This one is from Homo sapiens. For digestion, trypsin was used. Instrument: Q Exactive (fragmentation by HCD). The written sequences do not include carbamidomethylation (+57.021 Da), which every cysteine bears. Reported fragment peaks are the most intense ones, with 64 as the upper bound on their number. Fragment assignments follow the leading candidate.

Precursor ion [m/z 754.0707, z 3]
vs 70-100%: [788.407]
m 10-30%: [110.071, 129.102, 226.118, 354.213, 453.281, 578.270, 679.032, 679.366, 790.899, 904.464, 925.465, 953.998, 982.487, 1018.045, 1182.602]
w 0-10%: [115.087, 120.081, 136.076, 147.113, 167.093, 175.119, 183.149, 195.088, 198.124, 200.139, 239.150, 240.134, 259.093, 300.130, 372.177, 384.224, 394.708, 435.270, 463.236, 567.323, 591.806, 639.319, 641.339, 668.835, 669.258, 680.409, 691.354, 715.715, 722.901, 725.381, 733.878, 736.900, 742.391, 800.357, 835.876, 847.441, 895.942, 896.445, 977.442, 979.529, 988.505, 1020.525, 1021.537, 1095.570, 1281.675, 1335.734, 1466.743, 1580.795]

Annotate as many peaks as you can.
y1+ +R 175.119
y6+ 578.270
y7+ +I 691.354
y8+ +P 788.407
y8++ 394.708
y9+ +H 925.465
y9++ 463.236
y10+ +G 982.487
y11+ +L 1095.570
y12+ +S 1182.602
y12++ 591.806
y13+ +V 1281.675
y13++ 641.339
y16+ +GGA 1466.743
y16++ 733.878
y17+ +N 1580.795
y17++ 790.899
y18++ +I 847.441
y19++ +N 904.464
y20++ +V 953.998
y21++ +K 1018.045
y21+++ 679.032
b2+ +PQ 226.118
b3+ +K 354.213
b4+ +V 453.281
b5+ +N 567.323
b6+ +I 680.409
b10+ 979.529
b14+ 1335.734
b15++ +H 736.900
y19-NH3++ 895.942
b4-H2O+ 435.270
a2+ 198.124
GH-CO internal 167.093
GH internal 195.088
NGGA internal 300.130
imm. H 110.071
y21+++ isotope 679.366
y19-NH3++ isotope 896.445

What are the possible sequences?
PQKVNINGGAVSLGHPIGMSGAR (99%)